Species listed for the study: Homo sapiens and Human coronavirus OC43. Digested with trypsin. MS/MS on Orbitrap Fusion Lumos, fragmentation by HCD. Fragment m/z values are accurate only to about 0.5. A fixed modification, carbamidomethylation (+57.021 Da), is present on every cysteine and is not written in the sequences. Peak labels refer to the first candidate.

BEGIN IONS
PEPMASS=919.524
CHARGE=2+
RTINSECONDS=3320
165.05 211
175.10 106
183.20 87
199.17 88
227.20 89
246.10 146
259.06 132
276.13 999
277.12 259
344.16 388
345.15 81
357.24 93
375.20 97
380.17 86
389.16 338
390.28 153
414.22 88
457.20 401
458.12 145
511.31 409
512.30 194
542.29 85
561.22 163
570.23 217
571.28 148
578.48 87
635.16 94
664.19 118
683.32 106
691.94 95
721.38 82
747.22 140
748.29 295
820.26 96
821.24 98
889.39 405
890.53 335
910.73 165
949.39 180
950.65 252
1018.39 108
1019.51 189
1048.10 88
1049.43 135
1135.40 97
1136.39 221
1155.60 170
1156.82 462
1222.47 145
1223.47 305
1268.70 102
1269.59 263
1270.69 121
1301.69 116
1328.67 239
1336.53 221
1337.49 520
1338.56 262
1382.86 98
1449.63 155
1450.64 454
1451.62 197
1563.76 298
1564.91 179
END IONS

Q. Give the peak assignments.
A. 357.24 = y3 +PLK, 414.22 = y4 +G, 511.31 = y5 +P, 721.38 = y7 +PL, 889.39 = y9 +PA, 1155.60 = y11 +HE, 578.48 = y11^2, 1268.70 = y12 +I, 344.16 = b3 +DDI, 457.20 = b4 +L, 570.23 = b5 +I, 683.32 = b6 +I, 949.39 = b8 +HE, 542.29 = a5, 910.73 = precursor-18^2, 458.12 = b4 iso1

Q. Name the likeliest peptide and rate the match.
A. DDILIIHEPAPLPGPLK
Confidence: 99%

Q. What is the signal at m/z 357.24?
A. mz=357.24; ion=y3; description=the last 3 residues (PLK), charge 1+